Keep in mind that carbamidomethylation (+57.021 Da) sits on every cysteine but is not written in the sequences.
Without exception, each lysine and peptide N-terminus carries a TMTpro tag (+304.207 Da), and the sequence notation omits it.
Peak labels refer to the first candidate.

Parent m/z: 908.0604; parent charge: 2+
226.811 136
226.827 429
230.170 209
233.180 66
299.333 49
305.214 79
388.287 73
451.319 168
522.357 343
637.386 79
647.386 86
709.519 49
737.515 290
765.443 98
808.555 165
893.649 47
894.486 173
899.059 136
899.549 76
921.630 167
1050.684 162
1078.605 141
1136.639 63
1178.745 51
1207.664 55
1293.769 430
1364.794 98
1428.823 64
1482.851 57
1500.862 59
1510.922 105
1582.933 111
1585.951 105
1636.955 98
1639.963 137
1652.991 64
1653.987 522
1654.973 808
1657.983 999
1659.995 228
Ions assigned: 451.319 (y(1) +K) | 522.357 (y(2) +A) | 637.386 (y(3) +D) | 765.443 (y(4) +Q) | 894.486 (y(5) +E) | 1078.605 (y(7) +AI) | 737.515 (b(1) +K) | 808.555 (b(2) +A) | 921.630 (b(3) +I) | 1050.684 (b(4) +E) | 1178.745 (b(5) +Q) | 1293.769 (b(6) +D) | 647.386 (b(6) 2+) | 1364.794 (b(7) +A) | 709.519 (a(1)) | 893.649 (a(3)) | 899.059 (precursor-H2O 2+) | 899.549 (precursor-NH3 2+) | 305.214 (intact tag)
Rank 1: KAIEQDAK, 99%
Chemical formula: C62[13C]21H142N14[15N]6O23 | Precursor mass error: -1.1 ppm | Matched intensity: 39% | Bond coverage: 7 of 7 | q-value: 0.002 | Residues whose order the peaks leave open: none

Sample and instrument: Protease: trypsin. For these measurements the instrument was Orbitrap Fusion Lumos.